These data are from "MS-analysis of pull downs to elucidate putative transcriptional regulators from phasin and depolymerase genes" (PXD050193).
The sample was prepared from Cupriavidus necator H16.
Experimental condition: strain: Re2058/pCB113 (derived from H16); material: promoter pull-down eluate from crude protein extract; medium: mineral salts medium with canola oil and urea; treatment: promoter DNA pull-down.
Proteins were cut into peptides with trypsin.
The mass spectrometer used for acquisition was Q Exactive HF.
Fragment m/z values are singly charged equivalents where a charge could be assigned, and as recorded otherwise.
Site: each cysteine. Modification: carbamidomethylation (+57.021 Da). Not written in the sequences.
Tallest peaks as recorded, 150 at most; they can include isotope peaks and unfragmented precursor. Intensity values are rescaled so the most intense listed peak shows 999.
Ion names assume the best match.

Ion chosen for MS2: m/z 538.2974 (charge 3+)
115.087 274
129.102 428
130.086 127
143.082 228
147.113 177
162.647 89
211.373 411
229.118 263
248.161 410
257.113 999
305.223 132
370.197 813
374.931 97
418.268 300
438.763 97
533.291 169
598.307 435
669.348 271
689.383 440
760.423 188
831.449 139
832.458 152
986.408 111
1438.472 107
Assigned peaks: [(257.113, "b_2"), (370.197, "b_3"), (689.383, "y_7"), (598.307, "b_5"), (129.102, "y_1-H2O"), (248.161, "y_2"), (418.268, "y_4"), (115.087, "AA-CO internal"), (669.348, "b_6"), (229.118, "a_2"), (143.082, "AA internal"), (760.423, "y_8"), (147.113, "y_1"), (533.291, "y_5"), (831.449, "y_9"), (130.086, "y_1-NH3")]
Possible sequences:
- (+26.02)-TELIDAIAAGVDGLTK, probability 90%
Monoisotopic mass: 1611.8720 Da; Error: -1.0 ppm; Backbone bonds with an ion: 11 of 15; Taxon: Cupriavidus necator; Precursor neutral mass: 1611.870 Da